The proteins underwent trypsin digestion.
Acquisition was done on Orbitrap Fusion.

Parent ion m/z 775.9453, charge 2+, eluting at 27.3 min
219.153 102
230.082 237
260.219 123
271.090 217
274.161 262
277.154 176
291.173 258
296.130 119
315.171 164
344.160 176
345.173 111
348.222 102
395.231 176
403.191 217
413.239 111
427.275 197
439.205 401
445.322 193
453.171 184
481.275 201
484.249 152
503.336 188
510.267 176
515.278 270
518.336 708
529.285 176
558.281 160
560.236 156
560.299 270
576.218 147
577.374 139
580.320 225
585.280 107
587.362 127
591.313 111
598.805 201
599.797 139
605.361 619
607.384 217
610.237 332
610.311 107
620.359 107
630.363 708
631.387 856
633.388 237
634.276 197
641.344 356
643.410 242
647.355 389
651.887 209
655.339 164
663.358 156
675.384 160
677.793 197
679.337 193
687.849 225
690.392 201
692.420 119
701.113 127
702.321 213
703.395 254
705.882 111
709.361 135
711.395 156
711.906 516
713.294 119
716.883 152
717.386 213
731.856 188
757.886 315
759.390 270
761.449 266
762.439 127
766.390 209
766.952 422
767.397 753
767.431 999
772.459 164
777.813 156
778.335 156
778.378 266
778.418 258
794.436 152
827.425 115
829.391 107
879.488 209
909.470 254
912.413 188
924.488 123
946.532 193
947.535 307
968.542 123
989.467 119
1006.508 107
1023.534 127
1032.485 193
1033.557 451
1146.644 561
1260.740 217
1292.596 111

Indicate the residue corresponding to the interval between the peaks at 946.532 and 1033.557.
The peaks are 87.025 apart, matching serine (S) with residue mass 87.032.

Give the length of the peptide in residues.
The peptide is 13 residues long.

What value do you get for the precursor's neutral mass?
The value is 1549.876 Da, the product of (m/z − 1.00728) and 2.

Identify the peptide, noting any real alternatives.
1. KYLLSSLDQSLKR (confident)

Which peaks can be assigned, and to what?
767.431 precursor-NH3²⁺, 631.387 y5, 518.336 b4, 630.363 y11²⁺, 605.361 b5, 1146.644 y10, 711.906 y12²⁺, 1033.557 y9, 766.952 precursor-H2O²⁺, 703.395 y12-NH3²⁺, 946.532 y8, 503.336 y4, 675.384 b6-NH3, 577.374 a5, 587.362 b5-H2O

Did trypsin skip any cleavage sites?
2, located after K1 and K12.